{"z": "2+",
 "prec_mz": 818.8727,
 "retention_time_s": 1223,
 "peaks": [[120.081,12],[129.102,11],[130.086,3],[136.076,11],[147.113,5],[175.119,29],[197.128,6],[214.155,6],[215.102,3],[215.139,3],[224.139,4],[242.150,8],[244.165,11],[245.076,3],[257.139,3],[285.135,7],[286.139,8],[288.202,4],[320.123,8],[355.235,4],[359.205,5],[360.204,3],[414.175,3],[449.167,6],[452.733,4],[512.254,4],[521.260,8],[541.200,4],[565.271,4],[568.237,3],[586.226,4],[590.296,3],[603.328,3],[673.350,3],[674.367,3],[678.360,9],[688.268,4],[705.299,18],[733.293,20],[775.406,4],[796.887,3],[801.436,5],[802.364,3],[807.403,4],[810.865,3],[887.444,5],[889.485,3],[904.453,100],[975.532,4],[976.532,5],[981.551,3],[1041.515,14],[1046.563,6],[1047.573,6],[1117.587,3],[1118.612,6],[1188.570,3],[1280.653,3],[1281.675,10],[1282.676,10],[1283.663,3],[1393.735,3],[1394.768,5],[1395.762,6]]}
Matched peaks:
175.119: y1
565.271: y4
678.360: y5
807.403: y6
904.453: y7
452.733: y7^2
1041.515: y8
521.260: y8^2
1188.570: y9
320.123: b3
449.167: b4
733.293: b6
512.254: y8-H2O^2
705.299: a6
214.155: internal LQ-CO
242.150: internal LQ
245.076: internal DE
257.139: internal FH-CO
285.135: internal FH
414.175: internal EFH
120.081: imm F
Putative IDs:
#1 FGDEFHPELQFDR	0.99
Modified residues: none; Precursor error: -0.6 ppm; Matched intensity: 57%; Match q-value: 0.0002; Neutral mass: 1635.731 Da; Order taken from the database: F1-D3, Q10-D12

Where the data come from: Proteins were subjected to digestion with trypsin. How were the spectra acquired? On Q Exactive HF, using HCD.